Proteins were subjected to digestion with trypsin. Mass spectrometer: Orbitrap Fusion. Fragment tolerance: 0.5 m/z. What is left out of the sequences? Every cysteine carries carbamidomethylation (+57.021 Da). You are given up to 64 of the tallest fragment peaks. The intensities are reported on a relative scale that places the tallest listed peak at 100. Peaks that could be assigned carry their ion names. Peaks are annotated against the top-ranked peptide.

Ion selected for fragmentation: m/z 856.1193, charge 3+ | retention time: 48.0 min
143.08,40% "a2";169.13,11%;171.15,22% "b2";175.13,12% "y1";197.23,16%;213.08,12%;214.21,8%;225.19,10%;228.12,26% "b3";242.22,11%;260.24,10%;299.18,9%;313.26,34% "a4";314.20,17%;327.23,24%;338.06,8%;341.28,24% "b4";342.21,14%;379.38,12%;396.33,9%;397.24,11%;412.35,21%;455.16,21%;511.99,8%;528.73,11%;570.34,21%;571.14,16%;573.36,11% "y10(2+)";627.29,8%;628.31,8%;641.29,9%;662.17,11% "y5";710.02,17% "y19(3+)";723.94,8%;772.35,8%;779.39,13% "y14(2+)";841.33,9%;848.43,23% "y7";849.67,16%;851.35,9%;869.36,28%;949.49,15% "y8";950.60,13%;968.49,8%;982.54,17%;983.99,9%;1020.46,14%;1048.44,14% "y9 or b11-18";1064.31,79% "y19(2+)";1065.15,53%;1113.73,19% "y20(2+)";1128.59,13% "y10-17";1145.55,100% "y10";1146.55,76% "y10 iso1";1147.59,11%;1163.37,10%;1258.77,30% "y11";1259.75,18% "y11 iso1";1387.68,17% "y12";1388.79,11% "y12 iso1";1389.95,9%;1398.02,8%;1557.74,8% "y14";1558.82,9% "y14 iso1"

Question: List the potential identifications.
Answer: GIGIVPDELDGLELPVTADVMKER (0.99)